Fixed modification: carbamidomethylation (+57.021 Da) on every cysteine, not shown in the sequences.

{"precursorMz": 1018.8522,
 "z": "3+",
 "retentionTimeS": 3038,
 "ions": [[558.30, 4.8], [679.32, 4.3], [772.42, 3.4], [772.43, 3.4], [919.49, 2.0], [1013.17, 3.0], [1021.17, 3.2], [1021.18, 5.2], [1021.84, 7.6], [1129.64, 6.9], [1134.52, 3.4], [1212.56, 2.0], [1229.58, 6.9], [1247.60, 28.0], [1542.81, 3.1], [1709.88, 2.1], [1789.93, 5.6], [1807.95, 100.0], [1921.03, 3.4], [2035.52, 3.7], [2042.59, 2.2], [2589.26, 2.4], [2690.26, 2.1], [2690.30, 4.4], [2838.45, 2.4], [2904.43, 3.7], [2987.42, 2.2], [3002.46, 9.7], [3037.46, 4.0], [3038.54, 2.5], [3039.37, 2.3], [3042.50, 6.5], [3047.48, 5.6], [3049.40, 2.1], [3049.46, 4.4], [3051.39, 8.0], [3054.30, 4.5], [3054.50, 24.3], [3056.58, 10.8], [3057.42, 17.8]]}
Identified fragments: {"y5": 558.30, "y7": 772.43, "y10": 1129.64, "y14": 1542.81, "y17": 1807.95, "y18": 1921.03, "b11": 1134.52, "b12": 1247.60, "y17-H2O": 1789.93, "b12-H2O": 1229.58, "parent-NH3+++": 1013.17}
Match: ASYGTQGNQNLIPPAQGNNPIFTLPNATR
Est. probability: 0.90
Modifications: none; Theoretical neutral mass: 3053.5319 Da; Precursor mass error: +0.9 ppm; Explained intensity: 52%; Backbone bonds with an ion: 6 of 28; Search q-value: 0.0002; Protein match: SusC/RagA family TonB-linked outer membrane protein (D1632_03595, A0A3M7LG26); Protein positions: 593-621; Species: Chryseobacterium nematophagum; Observed mass: 3053.535 Da; Order not shown by the fragments: A1-L11, P13-A15, Q16-N19, P20-F22, T23-L24, P25-R29

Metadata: The specimen is from Chryseobacterium nematophagum. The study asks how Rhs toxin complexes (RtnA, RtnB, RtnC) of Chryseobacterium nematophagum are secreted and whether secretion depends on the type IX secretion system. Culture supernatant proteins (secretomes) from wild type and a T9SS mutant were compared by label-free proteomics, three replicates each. Sample details: material: culture supernatant (secreted proteins); time: overnight culture; extract: TCA precipitation. Proteins were subjected to digestion with trypsin. Instrument | timsTOF HT.